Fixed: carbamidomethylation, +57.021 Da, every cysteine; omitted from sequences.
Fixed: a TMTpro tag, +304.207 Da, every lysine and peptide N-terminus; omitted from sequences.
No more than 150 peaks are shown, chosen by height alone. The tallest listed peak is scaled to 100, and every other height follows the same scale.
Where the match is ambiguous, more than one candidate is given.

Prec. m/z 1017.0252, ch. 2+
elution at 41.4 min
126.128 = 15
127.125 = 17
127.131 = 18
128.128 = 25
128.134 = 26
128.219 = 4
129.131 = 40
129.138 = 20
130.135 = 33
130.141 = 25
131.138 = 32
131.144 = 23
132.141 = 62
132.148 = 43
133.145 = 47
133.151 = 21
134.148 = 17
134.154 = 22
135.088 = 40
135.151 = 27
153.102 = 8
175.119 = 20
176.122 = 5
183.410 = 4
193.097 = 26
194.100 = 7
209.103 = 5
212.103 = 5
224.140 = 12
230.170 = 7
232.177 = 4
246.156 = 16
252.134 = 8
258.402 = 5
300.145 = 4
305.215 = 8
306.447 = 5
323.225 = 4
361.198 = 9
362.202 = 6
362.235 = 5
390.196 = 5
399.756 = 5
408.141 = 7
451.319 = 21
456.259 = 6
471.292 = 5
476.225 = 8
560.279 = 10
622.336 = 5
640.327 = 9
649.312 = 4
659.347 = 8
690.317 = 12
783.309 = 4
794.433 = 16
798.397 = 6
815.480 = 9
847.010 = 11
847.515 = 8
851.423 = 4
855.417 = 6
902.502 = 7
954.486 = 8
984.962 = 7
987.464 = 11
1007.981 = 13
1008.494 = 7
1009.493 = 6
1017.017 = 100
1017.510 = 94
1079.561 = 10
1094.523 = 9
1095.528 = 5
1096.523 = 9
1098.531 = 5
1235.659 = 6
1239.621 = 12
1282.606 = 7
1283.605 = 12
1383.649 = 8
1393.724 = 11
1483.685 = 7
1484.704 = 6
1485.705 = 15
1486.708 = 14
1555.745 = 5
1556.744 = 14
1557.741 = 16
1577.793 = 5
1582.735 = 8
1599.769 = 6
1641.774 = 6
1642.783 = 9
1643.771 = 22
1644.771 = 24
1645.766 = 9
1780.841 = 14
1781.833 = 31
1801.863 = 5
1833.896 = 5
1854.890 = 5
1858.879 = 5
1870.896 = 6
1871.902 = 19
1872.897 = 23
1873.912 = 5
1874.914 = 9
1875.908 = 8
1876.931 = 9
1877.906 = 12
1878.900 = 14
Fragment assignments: reporter ion 126.128 | reporter ion 127.125 | reporter ion 127.131 | reporter ion 128.128 | reporter ion 128.134 | reporter ion 129.131 | reporter ion 129.138 | reporter ion 130.135 | reporter ion 130.141 | reporter ion 131.138 | reporter ion 131.144 | reporter ion 132.141 | reporter ion 132.148 | reporter ion 133.145 | reporter ion 133.151 | reporter ion 134.148 | reporter ion 134.154 | reporter ion 135.151 | whole tag 305.215 | b1 362.235 | y1 451.319 | b3 640.327 | y5 794.433 | b5 798.397 | b6 855.417 | b7 954.486 | y8 1079.561 | y10 1235.659 | b10 1239.621 | y12 1393.724 | b14 1582.735
Match: GYDSAGVGLDGGNDK
Reliability: very strong
Modified residues: only the fixed ones | Chemical formula: C74[13C]14H139N19[15N]4O31 | Calculated monoisotopic mass: 2032.0358 Da | Precursor mass error: +0.0 ppm | Matched intensity: 40% | Bonds covered: 7 of 14 | Organism: Mus musculus | Observed mass: 2032.036 Da | Stretches of unproven order: Y2-D3, S4-A5, G8-D10, G11-D14

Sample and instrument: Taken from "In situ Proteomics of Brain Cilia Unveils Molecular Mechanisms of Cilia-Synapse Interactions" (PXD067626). Sample origin: Mus musculus. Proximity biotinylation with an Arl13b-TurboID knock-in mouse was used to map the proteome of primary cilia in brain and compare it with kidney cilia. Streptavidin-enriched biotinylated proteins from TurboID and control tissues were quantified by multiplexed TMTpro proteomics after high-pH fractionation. Conditions of this sample: extract: streptavidin-enriched biotinylated proteins; fraction: fraction 4. Digestion protease: trypsin. Fragmentation = HCD.